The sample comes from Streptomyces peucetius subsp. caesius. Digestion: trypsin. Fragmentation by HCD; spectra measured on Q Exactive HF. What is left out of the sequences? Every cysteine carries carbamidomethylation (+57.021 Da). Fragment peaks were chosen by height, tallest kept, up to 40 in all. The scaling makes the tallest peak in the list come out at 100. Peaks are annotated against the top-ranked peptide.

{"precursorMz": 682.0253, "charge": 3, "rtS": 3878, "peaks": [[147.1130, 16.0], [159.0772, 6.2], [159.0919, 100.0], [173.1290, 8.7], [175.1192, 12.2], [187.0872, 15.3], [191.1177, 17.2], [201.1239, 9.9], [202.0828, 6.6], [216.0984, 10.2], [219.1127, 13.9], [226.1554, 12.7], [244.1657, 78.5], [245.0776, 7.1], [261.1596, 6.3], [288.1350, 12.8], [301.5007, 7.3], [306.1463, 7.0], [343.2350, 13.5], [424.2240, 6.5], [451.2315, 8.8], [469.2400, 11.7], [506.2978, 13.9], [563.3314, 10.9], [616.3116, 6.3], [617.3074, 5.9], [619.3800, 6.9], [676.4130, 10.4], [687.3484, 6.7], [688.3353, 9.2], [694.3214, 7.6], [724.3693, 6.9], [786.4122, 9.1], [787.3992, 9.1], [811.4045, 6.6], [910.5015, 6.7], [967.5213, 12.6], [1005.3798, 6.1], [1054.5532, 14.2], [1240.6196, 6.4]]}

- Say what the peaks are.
  y(1) +K at 147.1130, y(2) +P at 244.1657, y(3) +V at 343.2350, y(4) +Y at 506.2978, y(5) +I at 619.3800, y(8) +GSF at 910.5015, y(9) +G at 967.5213, y(10) +S at 1054.5532, b(2) +FA at 219.1127, b(3) +S at 306.1463, y(2)-H2O at 226.1554, b(3)-H2O at 288.1350, b(6)-H2O at 616.3116, b(7)-H2O at 687.3484, b(7)-NH3 at 688.3353, b(8)-H2O at 786.4122, b(8)-NH3 at 787.3992, a(2) at 191.1177, int AS at 159.0772, int SL-CO at 173.1290, int SL at 201.1239, int SGG at 202.0828, int NT at 216.0984, int FI at 261.1596, int FIY at 424.2240, imm. W at 159.0919

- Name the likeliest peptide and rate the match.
  FASLNTAVWSGGSFIYVPK 0.99

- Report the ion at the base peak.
  At m/z 159.0919 the ion is imm. W, which denotes the immonium ion of tryptophan.

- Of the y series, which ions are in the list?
  y1, y2, y3, y4, y5, y8, y9 and y10.